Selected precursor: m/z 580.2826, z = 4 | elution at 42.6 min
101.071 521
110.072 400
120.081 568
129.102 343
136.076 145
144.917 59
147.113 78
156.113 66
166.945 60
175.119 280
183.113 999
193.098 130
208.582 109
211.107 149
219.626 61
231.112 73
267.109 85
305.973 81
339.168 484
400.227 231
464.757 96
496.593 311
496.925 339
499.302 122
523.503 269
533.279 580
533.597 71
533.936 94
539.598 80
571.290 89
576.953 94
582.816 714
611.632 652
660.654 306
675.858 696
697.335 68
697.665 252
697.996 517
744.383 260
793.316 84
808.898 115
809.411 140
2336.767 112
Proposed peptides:
* [-17.0265]-QVQFSEEHWVHESGRPVQR 99%
Formula: C102H148N32O31
Theoretical neutral mass: 2317.0988 Da
Matched intensity: 74%
Neutral mass: 2317.101 Da
Ion assignments: imm(Q) (101.071); imm(H) (110.072); imm(F) (120.081); y1 (175.119); a2 (183.113); b2-H2O (193.098); b2 (211.107); internal EH (267.109); b3 (339.168); y7^2 (400.227); y8^2 (464.757); y12^3 (496.593); y12^3 isotope (496.925); y4 (499.302); y9^2 (533.279); y13^3 (539.598); y10^2 (582.816); y15^3 (611.632); y16^3 (660.654); y11^2 (675.858); y12^2 (744.383); y13^2 (808.898)

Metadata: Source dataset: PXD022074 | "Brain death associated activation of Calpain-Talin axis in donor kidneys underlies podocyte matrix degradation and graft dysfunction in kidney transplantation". Sampled organism(s): Homo sapiens. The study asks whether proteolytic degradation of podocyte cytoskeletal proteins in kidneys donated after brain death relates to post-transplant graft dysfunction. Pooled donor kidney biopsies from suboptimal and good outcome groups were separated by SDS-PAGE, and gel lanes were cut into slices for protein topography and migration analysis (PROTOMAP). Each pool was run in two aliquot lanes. Sample conditions: run type: fraction series; material: kidney cortex biopsy, pooled; fraction: gel slice 03. The peptides result from digestion with trypsin. MS/MS acquired on Q Exactive HF.